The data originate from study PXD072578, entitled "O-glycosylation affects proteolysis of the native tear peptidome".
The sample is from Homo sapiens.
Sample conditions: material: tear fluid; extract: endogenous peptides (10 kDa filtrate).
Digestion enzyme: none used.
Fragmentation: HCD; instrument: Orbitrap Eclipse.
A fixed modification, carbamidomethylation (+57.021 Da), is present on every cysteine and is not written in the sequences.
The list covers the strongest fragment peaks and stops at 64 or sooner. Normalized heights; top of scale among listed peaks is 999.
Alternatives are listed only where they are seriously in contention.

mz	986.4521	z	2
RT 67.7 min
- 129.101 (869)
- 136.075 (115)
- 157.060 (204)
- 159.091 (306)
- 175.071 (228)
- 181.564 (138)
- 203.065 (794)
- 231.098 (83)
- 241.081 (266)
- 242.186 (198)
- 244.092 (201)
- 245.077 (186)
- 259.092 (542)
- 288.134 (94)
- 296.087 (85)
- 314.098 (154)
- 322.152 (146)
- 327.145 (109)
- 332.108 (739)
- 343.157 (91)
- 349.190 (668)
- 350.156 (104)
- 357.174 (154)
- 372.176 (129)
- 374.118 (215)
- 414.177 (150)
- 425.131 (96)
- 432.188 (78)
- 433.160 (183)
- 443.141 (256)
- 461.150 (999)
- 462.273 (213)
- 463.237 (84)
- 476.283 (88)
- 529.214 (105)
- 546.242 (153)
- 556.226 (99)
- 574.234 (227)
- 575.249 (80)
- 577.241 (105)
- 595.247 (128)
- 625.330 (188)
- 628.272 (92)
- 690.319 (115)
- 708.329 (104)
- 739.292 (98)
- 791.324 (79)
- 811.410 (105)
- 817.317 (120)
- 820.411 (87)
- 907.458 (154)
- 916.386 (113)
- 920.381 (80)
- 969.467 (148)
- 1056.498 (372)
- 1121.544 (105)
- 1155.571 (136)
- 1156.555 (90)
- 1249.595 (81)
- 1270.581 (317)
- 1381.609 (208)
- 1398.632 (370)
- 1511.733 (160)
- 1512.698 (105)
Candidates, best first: {"SDEEIQDVSGTWYLKAM": "99%"}
Modifications: none
Monoisotopic mass: 1970.8932 Da
Error: -1.8 ppm
Bond coverage: 11 of 16
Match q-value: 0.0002
Precursor neutral mass: 1970.890 Da
Residues the ladder does not order: S1-D2, Q6-D7, G10-T11, K15-M17
Peak labels:
- 129.101 (869) [none]
- 136.075 (115) [imm. Y]
- 157.060 (204) [none]
- 159.091 (306) [imm. W]
- 175.071 (228) [a2]
- 181.564 (138) [none]
- 203.065 (794) [b2]
- 231.098 (83) [internal EE-CO]
- 241.081 (266) [internal EE-H2O]
- 242.186 (198) [internal LK]
- 244.092 (201) [internal QD]
- 245.077 (186) [internal DE]
- 259.092 (542) [internal EE]
- 288.134 (94) [internal TW]
- 296.087 (85) [none]
- 314.098 (154) [b3-H2O]
- 322.152 (146) [none]
- 327.145 (109) [none]
- 332.108 (739) [b3]
- 343.157 (91) [internal QDV]
- 349.190 (668) [y3]
- 350.156 (104) [none]
- 357.174 (154) [internal IQD]
- 372.176 (129) [internal EEI]
- 374.118 (215) [internal DEE]
- 414.177 (150) [none]
- 425.131 (96) [none]
- 432.188 (78) [internal SGTW]
- 433.160 (183) [none]
- 443.141 (256) [b4-H2O]
- 461.150 (999) [b4]
- 462.273 (213) [y4]
- 463.237 (84) [none]
- 476.283 (88) [internal YLKA]
- 529.214 (105) [none]
- 546.242 (153) [a5]
- 556.226 (99) [b5-H2O]
- 574.234 (227) [b5]
- 575.249 (80) [none]
- 577.241 (105) [none]
- 595.247 (128) [none]
- 625.330 (188) [y5]
- 628.272 (92) [none]
- 690.319 (115) [none]
- 708.329 (104) [none]
- 739.292 (98) [none]
- 791.324 (79) [none]
- 811.410 (105) [y6]
- 817.317 (120) [b7]
- 820.411 (87) [none]
- 907.458 (154) [none]
- 916.386 (113) [b8]
- 920.381 (80) [none]
- 969.467 (148) [y8]
- 1056.498 (372) [y9]
- 1121.544 (105) [none]
- 1155.571 (136) [y10]
- 1156.555 (90) [none]
- 1249.595 (81) [none]
- 1270.581 (317) [none]
- 1381.609 (208) [none]
- 1398.632 (370) [none]
- 1511.733 (160) [y13]
- 1512.698 (105) [none]